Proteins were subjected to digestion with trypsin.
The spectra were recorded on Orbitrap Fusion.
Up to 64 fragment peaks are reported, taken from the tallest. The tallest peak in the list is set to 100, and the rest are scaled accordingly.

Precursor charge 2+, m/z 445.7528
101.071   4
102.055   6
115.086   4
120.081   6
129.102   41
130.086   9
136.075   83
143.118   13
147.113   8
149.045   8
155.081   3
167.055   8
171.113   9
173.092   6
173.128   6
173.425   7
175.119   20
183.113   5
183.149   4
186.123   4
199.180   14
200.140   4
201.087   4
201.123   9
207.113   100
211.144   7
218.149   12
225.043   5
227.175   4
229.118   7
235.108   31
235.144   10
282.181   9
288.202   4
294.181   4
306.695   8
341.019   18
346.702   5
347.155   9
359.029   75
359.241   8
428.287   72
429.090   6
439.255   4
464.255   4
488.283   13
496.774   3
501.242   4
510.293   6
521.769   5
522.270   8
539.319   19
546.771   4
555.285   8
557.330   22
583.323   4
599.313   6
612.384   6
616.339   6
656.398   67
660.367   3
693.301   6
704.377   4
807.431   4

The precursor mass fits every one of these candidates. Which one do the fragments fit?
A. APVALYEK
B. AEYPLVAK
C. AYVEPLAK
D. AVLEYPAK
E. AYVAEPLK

Which one? C, AYVEPLAK. Tally of matched b and y ions: 1 for A, 3 for B, 6 for C, 3 for D and 4 for E.

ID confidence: 99%
Peak assignments: 102.055 (E immonium), 129.102 (y_1-H2O), 130.086 (y_1-NH3), 136.075 (Y immonium), 147.113 (y_1), 183.149 (int(PL-CO)), 200.140 (y_2-H2O), 201.123 (y_2-NH3), 207.113 (a_2), 211.144 (int(PL)), 218.149 (y_2), 229.118 (int(VE)), 235.108 (b_2), 282.181 (int(PLA)), 428.287 (y_4), 439.255 (int(VEPL)), 539.319 (y_5-H2O), 557.330 (y_5), 656.398 (y_6)